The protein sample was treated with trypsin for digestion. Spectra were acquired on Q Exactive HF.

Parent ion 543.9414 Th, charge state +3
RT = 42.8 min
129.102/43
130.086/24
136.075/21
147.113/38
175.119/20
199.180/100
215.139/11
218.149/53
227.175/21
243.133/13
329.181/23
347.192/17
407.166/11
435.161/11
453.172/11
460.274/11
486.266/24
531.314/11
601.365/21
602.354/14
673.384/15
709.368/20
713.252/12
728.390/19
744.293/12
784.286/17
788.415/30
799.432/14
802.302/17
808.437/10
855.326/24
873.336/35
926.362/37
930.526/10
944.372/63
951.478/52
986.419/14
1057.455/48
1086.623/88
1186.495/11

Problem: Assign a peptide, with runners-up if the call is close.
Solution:
* LLEADHYDAAAIEAK (very strong)

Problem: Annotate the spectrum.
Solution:
y1 147.113
y2 218.149
y3 347.192
y4 460.274
y5 531.314
y6 602.354
y7 673.384
y8 788.415
y9 951.478
b2 227.175
y1-H2O 129.102
y1-NH3 130.086
y3-H2O 329.181
a2 199.180
int(LE-CO) 215.139
int(LE) 243.133
int(EADH) 453.172
imm. Y 136.075
Looks chimeric with: RLTDLEALR (2+), giving y1 175.119, b4 486.266, y5 601.365, b6 728.390, b7 799.432, y8 930.526